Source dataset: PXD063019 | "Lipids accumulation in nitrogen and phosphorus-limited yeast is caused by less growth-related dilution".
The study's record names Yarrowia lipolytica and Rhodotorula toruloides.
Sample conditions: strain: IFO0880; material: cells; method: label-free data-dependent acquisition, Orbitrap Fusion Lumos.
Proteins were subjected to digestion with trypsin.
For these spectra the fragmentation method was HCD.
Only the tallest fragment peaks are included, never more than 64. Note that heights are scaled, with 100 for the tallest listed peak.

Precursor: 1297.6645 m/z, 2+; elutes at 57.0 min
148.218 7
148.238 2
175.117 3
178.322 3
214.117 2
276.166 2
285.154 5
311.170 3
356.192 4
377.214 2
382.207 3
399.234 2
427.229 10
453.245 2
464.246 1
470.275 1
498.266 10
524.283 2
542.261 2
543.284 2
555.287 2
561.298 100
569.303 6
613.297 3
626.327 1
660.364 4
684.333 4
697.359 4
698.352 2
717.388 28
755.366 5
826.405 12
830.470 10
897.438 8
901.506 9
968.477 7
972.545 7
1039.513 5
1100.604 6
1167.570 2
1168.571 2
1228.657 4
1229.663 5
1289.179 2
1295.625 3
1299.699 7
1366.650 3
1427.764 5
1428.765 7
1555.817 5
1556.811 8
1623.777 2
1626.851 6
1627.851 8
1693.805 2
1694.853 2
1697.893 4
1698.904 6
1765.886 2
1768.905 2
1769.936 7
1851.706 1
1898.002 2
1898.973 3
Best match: AAAAAAAAQEAAAQQAQQAALGVPSTTR
Conf.: firm, 99%
Next best: none close
Chemical formula: C107H180N36O39
Backbone bonds with an ion: 25 of 27
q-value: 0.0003
Precursor neutral mass: 2593.314 Da
Peak labels: y1 = 175.117, b3 = 214.117, y2 = 276.166, b4 = 285.154, b5 = 356.192, y3 = 377.214, a6 = 399.234, b6 = 427.229, y4 = 464.246, b7 = 498.266, y5-18 = 543.284, y5 = 561.298, b8 = 569.303, y6 = 660.364, b9 = 697.359, y7 = 717.388, b10 = 826.405, y8 = 830.470, b11 = 897.438, y9 = 901.506, b12 = 968.477, y10 = 972.545, b13 = 1039.513, y11 = 1100.604, b14 = 1167.570, b14 isotope = 1168.571, y12 = 1228.657, y12 isotope = 1229.663, b15 = 1295.625, y13 = 1299.699, b16 = 1366.650, y14 = 1427.764, y14 isotope = 1428.765, y15 = 1555.817, y15 isotope = 1556.811, y16 = 1626.851, y16 isotope = 1627.851, b19 = 1693.805, y17 = 1697.893, y17 isotope = 1698.904, y18 = 1768.905